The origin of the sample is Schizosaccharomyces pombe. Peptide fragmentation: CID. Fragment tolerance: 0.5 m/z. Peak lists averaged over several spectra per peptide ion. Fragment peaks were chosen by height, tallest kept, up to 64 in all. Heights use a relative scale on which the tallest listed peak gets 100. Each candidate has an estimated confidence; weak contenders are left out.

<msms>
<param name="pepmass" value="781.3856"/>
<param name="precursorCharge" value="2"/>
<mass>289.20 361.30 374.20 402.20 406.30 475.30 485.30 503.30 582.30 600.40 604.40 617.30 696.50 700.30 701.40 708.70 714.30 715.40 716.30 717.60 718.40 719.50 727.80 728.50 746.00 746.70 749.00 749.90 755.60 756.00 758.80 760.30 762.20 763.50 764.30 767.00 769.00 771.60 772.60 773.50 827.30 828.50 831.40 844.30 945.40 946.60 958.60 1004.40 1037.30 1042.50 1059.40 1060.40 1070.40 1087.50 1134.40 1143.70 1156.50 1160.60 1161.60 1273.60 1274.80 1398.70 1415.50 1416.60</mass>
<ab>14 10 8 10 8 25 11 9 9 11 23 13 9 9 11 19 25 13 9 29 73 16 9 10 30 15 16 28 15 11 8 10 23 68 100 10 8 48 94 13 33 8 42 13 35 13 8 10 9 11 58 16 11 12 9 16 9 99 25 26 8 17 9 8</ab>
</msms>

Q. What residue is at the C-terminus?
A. K (lysine).

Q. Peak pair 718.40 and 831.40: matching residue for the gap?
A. The gap comes to 113.00. The residue that fits is leucine or isoleucine (L/I), residue mass 113.08.

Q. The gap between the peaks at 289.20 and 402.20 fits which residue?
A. It works out to 113.00, which fits leucine or isoleucine (L/I) (residue mass 113.08).

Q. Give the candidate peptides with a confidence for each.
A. AGC(cam)ITNNLNENTLK, 99%

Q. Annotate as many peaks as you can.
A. 361.30 is y3; 475.30 is y4; 604.40 is y5; 718.40 is y6; 831.40 is y7; 945.40 is y8; 1059.40 is y9; 1160.60 is y10; 1273.60 is y11; 717.60 is y12²⁺; 746.00 is y13²⁺; 289.20 is b3; 402.20 is b4; 503.30 is b5; 617.30 is b6; 844.30 is b8; 958.60 is b9; 1087.50 is b10; 1415.50 is b13; 700.30 is y6-H2O; 701.40 is y6-NH3; 1042.50 is y9-NH3; 485.30 is b5-H2O; 600.40 is b6-NH3; 714.30 is b7-NH3; 827.30 is b8-NH3; 1070.40 is b10-NH3; 1398.70 is b13-NH3; 374.20 is a4; 772.60 is precursor-H2O²⁺; 715.40 is b7-NH3 13C; 719.50 is y6 13C; 946.60 is y8 13C; 1060.40 is y9 13C; 1161.60 is y10 13C; 1416.60 is b13 13C

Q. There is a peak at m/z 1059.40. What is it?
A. Identity of m/z 1059.40: y9 - the last 9 residues (NNLNENTLK), charge 1+.